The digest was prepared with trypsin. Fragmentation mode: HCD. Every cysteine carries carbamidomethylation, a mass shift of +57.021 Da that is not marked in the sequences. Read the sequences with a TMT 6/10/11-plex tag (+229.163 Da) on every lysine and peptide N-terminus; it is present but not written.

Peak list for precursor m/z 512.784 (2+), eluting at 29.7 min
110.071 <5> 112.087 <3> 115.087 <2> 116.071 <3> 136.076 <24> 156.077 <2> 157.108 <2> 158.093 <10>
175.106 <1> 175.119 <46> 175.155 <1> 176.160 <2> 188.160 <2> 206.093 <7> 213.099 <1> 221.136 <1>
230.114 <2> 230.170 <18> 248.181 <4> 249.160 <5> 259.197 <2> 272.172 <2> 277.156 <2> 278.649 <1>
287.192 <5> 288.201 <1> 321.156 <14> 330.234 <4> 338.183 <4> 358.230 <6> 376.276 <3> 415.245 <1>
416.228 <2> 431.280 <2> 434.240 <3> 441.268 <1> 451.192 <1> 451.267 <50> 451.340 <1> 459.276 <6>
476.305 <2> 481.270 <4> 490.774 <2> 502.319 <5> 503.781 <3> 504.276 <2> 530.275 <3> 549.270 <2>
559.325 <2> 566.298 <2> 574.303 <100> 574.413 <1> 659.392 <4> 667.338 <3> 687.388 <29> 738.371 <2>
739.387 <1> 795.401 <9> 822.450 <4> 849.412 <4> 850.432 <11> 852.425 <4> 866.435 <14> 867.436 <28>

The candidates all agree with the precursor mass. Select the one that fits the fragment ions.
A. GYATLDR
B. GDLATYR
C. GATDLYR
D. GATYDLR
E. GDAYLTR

C, sequence GATDLYR. Matches (b and y ions) = 4 for A, 5 for B, 11 for C, 8 for D and 3 for E.

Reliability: high
Labelled peaks: y_1 = 175.119, y_2 = 338.183, y_3 = 451.267, y_4 = 566.298, y_5 = 667.338, y_6 = 738.371, b_1 = 287.192, b_2 = 358.230, b_3 = 459.276, b_4 = 574.303, b_5 = 687.388, y_1-H2O = 157.108, y_1-NH3 = 158.093, y_2-NH3 = 321.156, y_3-NH3 = 434.240, y_4-NH3 = 549.270, b_3-H2O = 441.268, a_1 = 259.197, a_2 = 330.234, a_3 = 431.280, a_5 = 659.392, precursor-H2O²⁺ = 503.781, precursor-NH3²⁺ = 504.276, int LY-CO = 249.160, int LY = 277.156, R-NH3 immonium = 112.087, Y immonium = 136.076, intact tag = 230.170